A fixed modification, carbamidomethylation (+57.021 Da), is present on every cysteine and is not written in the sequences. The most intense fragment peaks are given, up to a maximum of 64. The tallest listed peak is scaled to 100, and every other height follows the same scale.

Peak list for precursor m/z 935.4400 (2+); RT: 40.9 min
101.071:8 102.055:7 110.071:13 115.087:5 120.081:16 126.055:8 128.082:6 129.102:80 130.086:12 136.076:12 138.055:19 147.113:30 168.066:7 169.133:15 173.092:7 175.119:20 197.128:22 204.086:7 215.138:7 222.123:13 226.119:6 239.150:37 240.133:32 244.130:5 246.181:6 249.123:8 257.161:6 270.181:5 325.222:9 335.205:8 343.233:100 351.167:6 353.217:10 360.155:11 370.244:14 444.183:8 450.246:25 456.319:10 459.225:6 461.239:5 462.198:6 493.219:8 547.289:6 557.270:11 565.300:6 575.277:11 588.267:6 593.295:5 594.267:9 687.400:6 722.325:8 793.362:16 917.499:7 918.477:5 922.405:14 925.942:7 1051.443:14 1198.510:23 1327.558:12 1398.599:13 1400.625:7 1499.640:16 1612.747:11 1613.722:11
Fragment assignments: a1+ = 101.071; Imm-E = 102.055; Imm-F = 120.081; y1+ = 175.119; b2-H2O+ = 239.150; b2-NH3+ = 240.133; b2+ = 257.161; int(KLT-H2O) = 325.222; int(KLT) = 343.233; b3-NH3+ = 353.217; b3+ = 370.244; y4+ = 493.219; y5+ = 594.267; y6+ = 722.325; y7+ = 793.362; y8+ = 922.405; p-H2O++ = 925.942; y9+ = 1051.443; y10+ = 1198.510; y11+ = 1327.558; y12+ = 1398.599; y13+ = 1499.640
Putative IDs:
  QKLTAEFEEAQTSACR via the M+1 peak, probability 90%
Modifications: only the fixed ones; Molecular formula: C77H125N23O29S; Calculated mass: 1867.8734 Da; Order not fixed by the main ion series: Q1-K2, S13-C15

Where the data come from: The sample under study is from Homo sapiens. Sample details: strain: ZR-75-1; material: cultured breast cancer cells; health: breast carcinoma cell line; method: label-free LC-MS/MS, Q Exactive. Protein cleavage by trypsin. The technique used to fragment the peptides was HCD.